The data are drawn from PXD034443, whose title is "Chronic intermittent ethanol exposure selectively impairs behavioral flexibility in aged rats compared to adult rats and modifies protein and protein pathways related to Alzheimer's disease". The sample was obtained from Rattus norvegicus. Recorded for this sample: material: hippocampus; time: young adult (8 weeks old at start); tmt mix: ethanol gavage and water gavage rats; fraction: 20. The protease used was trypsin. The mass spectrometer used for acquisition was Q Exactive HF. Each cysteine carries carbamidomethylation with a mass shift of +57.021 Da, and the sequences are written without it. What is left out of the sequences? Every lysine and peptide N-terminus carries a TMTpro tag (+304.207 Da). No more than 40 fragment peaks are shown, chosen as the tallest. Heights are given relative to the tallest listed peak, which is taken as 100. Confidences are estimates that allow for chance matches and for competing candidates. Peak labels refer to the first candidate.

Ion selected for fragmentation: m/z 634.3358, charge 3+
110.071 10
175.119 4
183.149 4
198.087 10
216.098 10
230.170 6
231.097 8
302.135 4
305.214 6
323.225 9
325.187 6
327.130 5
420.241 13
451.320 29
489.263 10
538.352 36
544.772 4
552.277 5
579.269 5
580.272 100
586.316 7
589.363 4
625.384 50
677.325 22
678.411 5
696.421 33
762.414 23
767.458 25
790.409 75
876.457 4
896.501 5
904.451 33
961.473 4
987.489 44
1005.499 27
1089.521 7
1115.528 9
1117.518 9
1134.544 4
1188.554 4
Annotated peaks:
  451.320 y(1) +K
  538.352 y(2) +S
  625.384 y(3) +S
  696.421 y(4) +A
  767.458 y(5) +A
  896.501 y(6) +E
  420.241 b(1) +D
  580.272 b(2) +C
  677.325 b(3) +P
  790.409 b(4) +L
  904.451 b(5) +N
  1005.499 b(6) +T
  1134.544 b(7) +E
  678.411 y(4)-H2O
  987.489 b(6)-H2O
  1117.518 b(7)-NH3
  1188.554 b(8)-NH3
  552.277 a(2)
  762.414 a(4)
  876.457 a(5)
  198.087 int. NT-H2O
  216.098 int. NT
  231.097 int. TE
  302.135 int. TEA
  325.187 int. PLN
  305.214 intact tag
Peptide call: DCPLNTEAASSK
Confidence: 99%
PTMs: only the fixed ones
Calculated monoisotopic mass: 1899.9857 Da
Precursor error: -0.1 ppm
Share of listed intensity explained: 87%
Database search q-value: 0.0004
Protein: AP-1 complex subunit beta-1 (Ap1b1, P52303)
Organism: Rattus norvegicus
Neutral mass: 1899.986 Da